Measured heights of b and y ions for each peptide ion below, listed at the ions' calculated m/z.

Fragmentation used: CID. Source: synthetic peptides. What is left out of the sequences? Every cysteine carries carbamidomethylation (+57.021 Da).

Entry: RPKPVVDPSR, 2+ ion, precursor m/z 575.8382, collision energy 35
(175.119, 333) (y1), (254.161, 65) (b2), (262.151, 27) (y2), (336.687, 68) (y6^2)
(359.204, 10000) (y3), (385.214, 43) (y7^2), (396.740, 70) (b7^2), (445.266, 462) (b8^2)
(474.231, 143) (y4), (677.446, 25) (b6), (792.473, 9263) (b7), (889.525, 86) (b8)
(897.515, 44) (y8), (976.557, 314) (b9), (994.568, 417) (y9)

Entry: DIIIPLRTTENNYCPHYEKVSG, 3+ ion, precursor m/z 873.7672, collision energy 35
(262.140, 8) (y3), (341.674, 34) (y6^2), (342.202, 1119) (b3), (390.235, 98) (y4)
(410.203, 126) (y7^2), (411.266, 16) (b7^2), (455.286, 357) (b4), (458.730, 419) (y8^2)
(461.790, 7) (b8^2), (512.313, 15) (b9^2), (519.277, 160) (y5), (538.745, 148) (y9^2)
(552.339, 27) (b5), (620.277, 86) (y10^2), (633.856, 37) (b11^2), (665.423, 53) (b6)
(682.341, 338) (y6), (690.878, 166) (b12^2), (734.320, 239) (y12^2), (772.409, 325) (b13^2)
(821.524, 130) (b7), (849.365, 298) (y14^2), (852.425, 79) (b14^2), (900.951, 14) (b15^2)
(916.452, 906) (y8), (922.572, 79) (b8), (969.481, 515) (b16^2), (977.939, 132) (y16^2)
(1023.620, 81) (b9), (1034.481, 137) (y17^2), (1051.012, 445) (b17^2), (1076.483, 471) (y9)
(1083.008, 10000) (y18^2), (1115.533, 760) (b18^2), (1139.550, 3159) (y19^2), (1152.662, 305) (b10)
(1179.581, 1078) (b19^2), (1196.092, 2793) (y20^2), (1229.115, 245) (b20^2), (1239.546, 98) (y10)
(1266.705, 90) (b11), (1272.631, 7) (b21^2), (1353.589, 56) (y11), (1380.748, 94) (b12)
(1467.632, 50) (y12), (1543.812, 141) (b13), (1596.675, 15) (y13), (1703.842, 144) (b14)
(1798.770, 7) (y15), (1800.895, 3) (b15)

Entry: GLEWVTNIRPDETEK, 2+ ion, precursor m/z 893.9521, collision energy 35
(276.155, 169) (y2), (300.155, 338) (b3), (377.203, 887) (y3), (486.235, 1140) (b4)
(494.259, 83) (y8^2), (506.246, 2566) (y4), (535.293, 133) (b9^2), (551.280, 134) (y9^2)
(585.303, 1174) (b5), (601.804, 991) (y10^2), (621.273, 177) (y5), (641.333, 157) (b11^2)
(651.338, 1248) (y11^2), (686.351, 450) (b6), (718.325, 4773) (y6), (744.378, 6685) (y12^2)
(756.378, 102) (b13^2), (800.394, 1714) (b7), (808.899, 2269) (y13^2), (820.899, 240) (b14^2)
(865.441, 578) (y14^2), (874.427, 5376) (y7), (913.478, 665) (b8), (987.511, 2391) (y8)
(1069.579, 5732) (b9), (1101.553, 3540) (y9), (1166.632, 201) (b10), (1202.601, 10000) (y10)
(1281.659, 6069) (b11), (1301.670, 3875) (y11), (1410.701, 1758) (b12), (1487.749, 933) (y12)
(1511.749, 826) (b13), (1616.792, 243) (y13), (1640.792, 2015) (b14)

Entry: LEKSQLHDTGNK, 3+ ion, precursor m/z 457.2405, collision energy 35
(147.113, 226) (y1), (186.118, 87) (b3^2), (210.116, 37) (y4^2), (243.134, 1689) (b2)
(261.156, 268) (y2), (267.630, 74) (y5^2), (318.177, 179) (y3), (336.159, 1141) (y6^2)
(371.229, 580) (b3), (392.701, 487) (y7^2), (419.225, 2544) (y4), (476.248, 1097) (b8^2)
(500.246, 3245) (y9^2), (534.252, 1655) (y5), (555.283, 2441) (b10^2), (564.294, 10000) (y10^2)
(586.320, 913) (b5), (612.304, 1851) (b11^2), (628.815, 3467) (y11^2), (671.311, 973) (y6)
(699.404, 569) (b6), (784.395, 329) (y7), (836.462, 138) (b7), (912.453, 69) (y8)
(951.489, 53) (b8), (999.485, 224) (y9)

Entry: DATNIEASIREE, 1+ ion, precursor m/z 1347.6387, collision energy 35
(402.162, 11) (b4), (433.204, 52) (y3), (515.246, 72) (b5), (546.288, 94) (y4)
(633.320, 139) (y5), (644.289, 45) (b6), (704.357, 1781) (y6), (715.326, 60) (b7)
(802.358, 59) (b8), (833.400, 150) (y7), (915.442, 29) (b9), (946.484, 304) (y8)
(1060.527, 231) (y9), (1071.543, 804) (b10), (1161.575, 346) (y10), (1200.585, 1008) (b11)
(1232.612, 10000) (y11)

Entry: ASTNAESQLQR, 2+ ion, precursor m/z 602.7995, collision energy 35
(175.119, 790) (y1), (260.124, 73) (b3), (303.178, 3428) (y2), (316.180, 44) (y5^2)
(374.167, 663) (b4), (380.701, 51) (y6^2), (416.220, 3882) (y7^2), (416.262, 3882) (y3)
(445.204, 2437) (b5), (473.241, 707) (y8^2), (523.765, 5728) (y9^2), (544.320, 2607) (y4)
(567.281, 1227) (y10^2), (574.247, 2983) (b6), (631.352, 9741) (y5), (661.279, 456) (b7)
(760.395, 10000) (y6), (789.337, 1178) (b8), (831.432, 4082) (y7), (902.421, 2034) (b9)
(945.475, 1893) (y8), (1030.480, 2622) (b10), (1046.522, 416) (y9), (1133.555, 10) (y10)

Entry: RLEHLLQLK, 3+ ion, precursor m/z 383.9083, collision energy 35
(135.600, 3) (b2^2), (147.113, 1102) (y1), (194.631, 13) (y3^2), (200.121, 125) (b3^2)
(251.173, 191) (y4^2), (260.197, 1144) (y2), (268.651, 7622) (b4^2), (270.192, 761) (b2)
(307.715, 2114) (y5^2), (325.193, 4421) (b5^2), (376.245, 1598) (y6^2), (381.735, 2) (b6^2)
(388.255, 720) (y3), (399.235, 4707) (b3), (440.766, 93) (y7^2), (445.764, 7676) (b7^2)
(497.308, 183) (y8^2), (501.340, 9712) (y4), (502.306, 4973) (b8^2), (536.294, 10000) (b4)
(614.424, 5049) (y5), (649.378, 1143) (b5), (751.482, 93) (y6), (762.462, 1135) (b6)
(880.525, 48) (y7), (890.521, 286) (b7), (993.609, 12) (y8), (1003.605, 2) (b8)

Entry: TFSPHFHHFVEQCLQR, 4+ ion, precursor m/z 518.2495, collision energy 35
(175.119, 287) (y1), (208.634, 117) (y3^2), (249.123, 1357) (b2), (288.650, 537) (y4^2)
(303.178, 2627) (y2), (331.156, 96) (b8^3), (336.155, 202) (b3), (352.679, 177) (y5^2)
(359.171, 114) (b6^2), (380.179, 203) (b9^3), (406.201, 226) (y9^3), (413.202, 762) (b10^3)
(416.262, 2791) (y3), (417.200, 867) (y6^2), (433.208, 304) (b4), (451.888, 290) (y10^3)
(456.216, 756) (b11^3), (466.735, 391) (y7^2), (498.902, 2014) (b12^3), (500.910, 872) (y11^3)
(540.269, 292) (y8^2), (546.597, 2532) (y12^3), (552.245, 1624) (b13^3), (569.765, 290) (b9^2)
(570.267, 269) (b5), (576.292, 2037) (y4), (578.948, 520) (y13^3), (589.940, 630) (b14^3)
(607.958, 10000) (y14^3), (608.798, 1002) (y9^2), (619.299, 473) (b10^2), (632.626, 419) (b15^3)
(656.981, 1033) (y15^3), (677.328, 2020) (y10^2), (683.820, 1609) (b11^2), (704.351, 659) (y5)
(717.336, 195) (b6), (747.849, 900) (b12^2), (750.862, 111) (y11^2), (819.391, 393) (y12^2)
(827.865, 1779) (b13^2), (833.393, 242) (y6), (854.394, 29) (b7), (884.407, 95) (b14^2)
(932.462, 119) (y7), (948.436, 28) (b15^2), (991.453, 9) (b8), (1079.530, 8) (y8)
(1237.590, 14) (b10)

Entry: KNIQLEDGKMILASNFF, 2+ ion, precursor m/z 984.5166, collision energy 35
(313.155, 715) (y2), (356.229, 764) (b3), (427.198, 420) (y3), (484.288, 640) (b4)
(513.783, 760) (b9^2), (514.230, 760) (y4), (564.299, 182) (y10^2), (579.303, 413) (b10^2)
(585.267, 1039) (y5), (597.372, 1940) (b5), (635.845, 469) (b11^2), (686.334, 207) (y12^2)
(692.387, 1242) (b12^2), (698.351, 2700) (y6), (726.414, 2649) (b6), (727.905, 2148) (b13^2)
(771.421, 2517) (b14^2), (811.435, 1384) (y7), (828.443, 4897) (b15^2), (841.441, 9146) (b7)
(863.448, 242) (y15^2), (898.463, 845) (b8), (901.977, 10000) (b16^2), (920.469, 518) (y16^2)
(942.475, 746) (y8), (1026.558, 2671) (b9), (1070.570, 387) (y9), (1127.592, 7168) (y10)
(1157.598, 1969) (b10), (1242.619, 2771) (y11), (1270.682, 8560) (b11), (1371.661, 2095) (y12)
(1383.766, 7700) (b12), (1454.804, 5327) (b13), (1484.745, 1611) (y13), (1541.836, 1503) (b14)
(1612.804, 522) (y14), (1655.879, 141) (b15), (1725.888, 565) (y15), (1839.931, 358) (y16)

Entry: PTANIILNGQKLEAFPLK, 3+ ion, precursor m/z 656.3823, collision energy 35
(199.108, 397) (b2), (260.197, 117) (y2), (270.145, 87) (b3), (288.181, 109) (y5^2)
(357.250, 1194) (y3), (384.188, 640) (b4), (409.245, 105) (y7^2), (473.292, 258) (y8^2)
(497.272, 1086) (b5), (504.318, 503) (y4), (537.321, 122) (y9^2), (565.832, 1061) (y10^2)
(575.355, 1859) (y5), (610.356, 1334) (b6), (622.854, 1116) (y11^2), (632.375, 499) (b12^2)
(679.396, 1742) (y12^2), (696.896, 643) (b13^2), (704.398, 934) (y6), (723.440, 412) (b7)
(732.414, 271) (b14^2), (735.938, 5469) (y13^2), (792.480, 2008) (y14^2), (805.949, 331) (b15^2)
(817.482, 1277) (y7), (837.483, 468) (b8), (849.501, 3110) (y15^2), (854.475, 328) (b16^2)
(885.020, 10000) (y16^2), (894.504, 194) (b9), (911.017, 396) (b17^2), (935.543, 5186) (y17^2)
(945.577, 743) (y8), (1022.563, 109) (b10), (1073.635, 62) (y9), (1130.657, 122) (y10)
(1150.658, 22) (b11), (1244.700, 521) (y11), (1357.784, 163) (y12), (1392.785, 34) (b13)
(1463.822, 162) (b14), (1470.868, 113) (y13), (1610.890, 69) (b15)